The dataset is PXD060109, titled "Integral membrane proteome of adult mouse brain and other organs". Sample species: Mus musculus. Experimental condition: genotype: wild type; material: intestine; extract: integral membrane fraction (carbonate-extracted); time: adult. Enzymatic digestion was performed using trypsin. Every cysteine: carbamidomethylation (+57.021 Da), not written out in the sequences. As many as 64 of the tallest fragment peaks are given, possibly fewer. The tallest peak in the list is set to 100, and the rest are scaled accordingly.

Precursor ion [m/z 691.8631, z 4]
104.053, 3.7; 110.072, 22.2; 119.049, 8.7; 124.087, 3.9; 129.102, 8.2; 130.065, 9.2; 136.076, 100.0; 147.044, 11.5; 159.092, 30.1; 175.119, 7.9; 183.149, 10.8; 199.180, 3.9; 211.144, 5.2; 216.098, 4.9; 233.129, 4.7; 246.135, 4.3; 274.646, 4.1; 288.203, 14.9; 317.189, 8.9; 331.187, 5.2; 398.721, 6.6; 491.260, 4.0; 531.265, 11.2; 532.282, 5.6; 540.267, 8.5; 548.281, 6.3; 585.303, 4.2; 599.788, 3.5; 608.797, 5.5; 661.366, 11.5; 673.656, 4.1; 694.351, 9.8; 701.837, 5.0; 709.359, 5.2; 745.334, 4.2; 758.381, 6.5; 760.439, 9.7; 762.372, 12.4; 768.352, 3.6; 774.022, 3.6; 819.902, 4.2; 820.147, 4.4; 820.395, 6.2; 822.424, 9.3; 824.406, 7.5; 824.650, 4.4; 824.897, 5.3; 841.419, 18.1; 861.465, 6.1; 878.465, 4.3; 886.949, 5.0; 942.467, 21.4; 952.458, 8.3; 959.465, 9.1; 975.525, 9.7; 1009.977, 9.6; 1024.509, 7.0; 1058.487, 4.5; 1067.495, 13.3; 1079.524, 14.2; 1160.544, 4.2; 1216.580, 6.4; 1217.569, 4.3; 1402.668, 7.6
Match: ILNWLKEEYNNPLIYVTENGVSR
ID confidence: 60%
Close rivals: -
Peak labels:
ion	m/z
imm(Y)	136.076
imm(W)	159.092
y7	762.372
y1	175.119
y9	1024.509
y5	532.282
b11^2	709.359
a2	199.180